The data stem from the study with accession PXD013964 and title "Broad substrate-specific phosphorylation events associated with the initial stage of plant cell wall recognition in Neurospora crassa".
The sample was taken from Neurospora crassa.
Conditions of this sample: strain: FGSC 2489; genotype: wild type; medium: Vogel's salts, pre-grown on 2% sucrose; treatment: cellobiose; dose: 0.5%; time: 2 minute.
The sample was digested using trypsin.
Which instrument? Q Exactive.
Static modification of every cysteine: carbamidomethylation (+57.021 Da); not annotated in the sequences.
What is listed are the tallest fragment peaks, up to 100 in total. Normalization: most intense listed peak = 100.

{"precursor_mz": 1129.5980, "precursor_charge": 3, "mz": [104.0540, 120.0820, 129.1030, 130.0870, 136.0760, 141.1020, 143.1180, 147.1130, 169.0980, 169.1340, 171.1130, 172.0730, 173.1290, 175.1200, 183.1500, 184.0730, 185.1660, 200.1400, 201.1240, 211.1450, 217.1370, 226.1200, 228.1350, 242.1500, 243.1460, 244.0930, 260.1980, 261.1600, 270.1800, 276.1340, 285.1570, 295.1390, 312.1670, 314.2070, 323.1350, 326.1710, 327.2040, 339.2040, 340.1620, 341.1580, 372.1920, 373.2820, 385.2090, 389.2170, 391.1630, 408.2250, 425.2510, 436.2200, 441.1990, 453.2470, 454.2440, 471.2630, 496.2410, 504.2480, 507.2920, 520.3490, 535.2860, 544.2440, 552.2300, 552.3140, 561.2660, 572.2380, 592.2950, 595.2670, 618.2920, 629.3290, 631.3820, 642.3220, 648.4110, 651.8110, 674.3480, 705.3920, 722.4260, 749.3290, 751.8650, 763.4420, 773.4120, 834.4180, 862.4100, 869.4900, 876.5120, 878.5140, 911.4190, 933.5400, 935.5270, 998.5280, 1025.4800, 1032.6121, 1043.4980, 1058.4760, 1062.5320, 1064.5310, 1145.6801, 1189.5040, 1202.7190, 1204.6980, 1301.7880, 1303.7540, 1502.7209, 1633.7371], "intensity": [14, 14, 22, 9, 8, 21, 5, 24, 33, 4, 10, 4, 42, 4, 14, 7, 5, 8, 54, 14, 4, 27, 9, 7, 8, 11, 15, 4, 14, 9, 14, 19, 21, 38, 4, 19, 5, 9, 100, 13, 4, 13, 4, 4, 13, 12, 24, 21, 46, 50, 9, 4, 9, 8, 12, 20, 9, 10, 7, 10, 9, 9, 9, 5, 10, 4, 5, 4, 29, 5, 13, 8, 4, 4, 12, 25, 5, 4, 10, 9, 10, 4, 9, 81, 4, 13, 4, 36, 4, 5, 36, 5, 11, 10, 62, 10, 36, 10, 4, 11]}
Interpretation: TVLMM(ox)GGKVEPIDDMPAGNIVGLVGIDQFLLK
ID confidence: 0.80
Alternative assignments: TVLM(ox)MGGKVEPIDDMPAGNIVGLVGIDQFLLK [0.20]
Protein: Elongation factor 2 (cot-3, Q96X45) | Protein positions: 435-466 | Species: Neurospora crassa
Peaks accounted for (first sequence): M immonium (104.05), F immonium (120.08), y1-H2O (129.10), y1-NH3 (130.09), int(PA-CO) (141.10), int(GL-CO) (143.12), y1 (147.11), int(PA) (169.10), int(GL) (171.11), int(GN) (172.07), a2 (173.13), int(PI-CO) (183.15), int(NI-CO) (200.14), b2 (201.12), int(PI) (211.15), int(PAG) (226.12), int(NI) (228.14), int(GGK) (243.15), int(DQ) (244.09), y2 (260.20), int(FL) (261.16), int(IVG) (270.18), int(QF) (276.13), int(GNI) (285.16), b3 (314.21), int(VEP) (326.17), int(NIV) (327.20), int(PAGN) (340.16), y3 (373.28), int(VGID) (385.21), int(QFL) (389.22), int(DQF) (391.16), int(PIDD) (441.20), int(PAGNI) (453.25), int(IDQF) (504.25), y4 (520.35), int(PAGNIV) (552.31), int(PIDDM) (572.24), b5 (592.30), y5-NH3 (631.38), y5 (648.41), b14^2+ (751.87), y6 (763.44), b8 (834.42), b9-CH4SO (869.49), y7 (876.51), y8 (933.54), b10-CH4SO (998.53), y9 (1032.61), b20^2+ (1043.50), b10 (1062.53), y10 (1145.68), y11 (1202.72), y12 (1301.79), b14 (1502.72), b15 (1633.74)